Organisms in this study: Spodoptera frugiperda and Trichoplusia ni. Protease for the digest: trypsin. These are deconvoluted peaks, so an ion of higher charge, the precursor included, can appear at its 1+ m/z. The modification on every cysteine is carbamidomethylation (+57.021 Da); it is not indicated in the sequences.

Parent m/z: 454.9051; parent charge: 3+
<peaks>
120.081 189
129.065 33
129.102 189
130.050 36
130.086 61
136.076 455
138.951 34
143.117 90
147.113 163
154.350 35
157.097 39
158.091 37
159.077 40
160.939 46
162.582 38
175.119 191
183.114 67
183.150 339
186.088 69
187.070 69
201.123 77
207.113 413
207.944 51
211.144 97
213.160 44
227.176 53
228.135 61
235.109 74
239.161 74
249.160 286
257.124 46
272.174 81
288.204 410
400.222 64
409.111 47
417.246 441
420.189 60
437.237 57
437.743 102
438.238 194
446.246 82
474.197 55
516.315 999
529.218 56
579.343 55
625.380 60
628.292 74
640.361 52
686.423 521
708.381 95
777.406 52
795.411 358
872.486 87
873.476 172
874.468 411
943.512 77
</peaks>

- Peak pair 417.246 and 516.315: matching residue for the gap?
  The difference is 99.069, which corresponds to valine (V), residue mass 99.068.

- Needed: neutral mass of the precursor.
  Subtract 1.00728 from the m/z and multiply the result by 3: 1361.693 Da.

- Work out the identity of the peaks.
  175.119 is y1; 288.204 is y2; 417.246 is y3; 516.315 is y4; 686.423 is y6; 872.486 is y8; 235.109 is b2; 420.189 is b4; 158.091 is y1-NH3; 400.222 is y3-NH3; 474.197 is b5-NH3; 207.113 is a2; 129.065 is int. AG; 159.077 is int. GE-CO; 186.088 is int. GQ; 187.070 is int. GE; 213.160 is int. LV; 257.124 is int. GQA; 120.081 is Imm-F

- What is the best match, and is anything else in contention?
  SFGQAGEGLVELR
Reliability: almost certain

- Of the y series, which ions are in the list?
  y1, y2, y3, y4, y6 and y8.